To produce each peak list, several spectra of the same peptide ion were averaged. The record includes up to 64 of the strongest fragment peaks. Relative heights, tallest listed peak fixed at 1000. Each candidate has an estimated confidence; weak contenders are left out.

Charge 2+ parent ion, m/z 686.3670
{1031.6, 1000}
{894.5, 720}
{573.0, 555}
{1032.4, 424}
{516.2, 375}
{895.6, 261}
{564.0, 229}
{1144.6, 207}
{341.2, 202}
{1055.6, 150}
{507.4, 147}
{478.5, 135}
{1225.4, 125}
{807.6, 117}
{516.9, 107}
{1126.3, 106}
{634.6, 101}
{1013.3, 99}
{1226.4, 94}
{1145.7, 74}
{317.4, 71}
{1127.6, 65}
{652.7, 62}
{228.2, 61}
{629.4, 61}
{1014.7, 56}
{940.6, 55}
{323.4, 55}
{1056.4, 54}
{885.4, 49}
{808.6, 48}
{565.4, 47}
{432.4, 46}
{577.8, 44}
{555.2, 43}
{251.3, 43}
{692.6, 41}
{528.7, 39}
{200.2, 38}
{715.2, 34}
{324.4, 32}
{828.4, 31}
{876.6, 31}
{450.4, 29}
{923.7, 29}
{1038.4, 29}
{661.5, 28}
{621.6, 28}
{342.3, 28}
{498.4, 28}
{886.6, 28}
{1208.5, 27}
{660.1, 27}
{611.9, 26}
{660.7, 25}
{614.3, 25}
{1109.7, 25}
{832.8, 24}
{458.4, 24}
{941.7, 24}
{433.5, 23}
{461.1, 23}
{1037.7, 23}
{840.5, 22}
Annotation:
| m/z | ion |
|---|---|
| 200.2 | a2 |
| 317.4 | y3 |
| 323.4 | b3-H2O |
| 341.2 | b3 |
| 432.4 | y4 |
| 450.4 | a4 |
| 478.5 | b4 |
| 507.4 | y9-H2O^2+ |
| 516.2 | y9^2+ |
| 564.0 | b10^2+ or y10-H2O^2+ |
| 565.4 | b5 |
| 573.0 | y10^2+ |
| 629.4 | y11^2+ |
| 692.6 | y6 |
| 807.6 | y7 |
| 808.6 | y7 isotope |
| 876.6 | y8-H2O |
| 894.5 | y8 |
| 895.6 | y8 isotope |
| 940.6 | b8 |
| 941.7 | b8 isotope |
| 1031.6 | y9 |
| 1032.4 | y9 isotope |
| 1037.7 | b9-H2O |
| 1038.4 | b9-NH3 |
| 1055.6 | b9 |
| 1056.4 | b9 isotope |
| 1109.7 | b10-NH3 |
| 1127.6 | y10-NH3 |
| 1144.6 | y10 |
| 1145.7 | y10 isotope |
| 1225.4 | b11 |
| 1226.4 | b11 isotope |
Proposed sequence: NLIHSDFLDAVK - 0.99
Theoretical neutral mass: 1370.7194 Da
Explained intensity: 81%
Cleavages seen: 9 of 11
Organism: Schizosaccharomyces pombe
Order not shown by the fragments: F7-L8, A10-V11

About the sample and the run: The biological material was derived from Schizosaccharomyces pombe. Fragmentation was done with CID. Fragment tolerance: 0.5 m/z.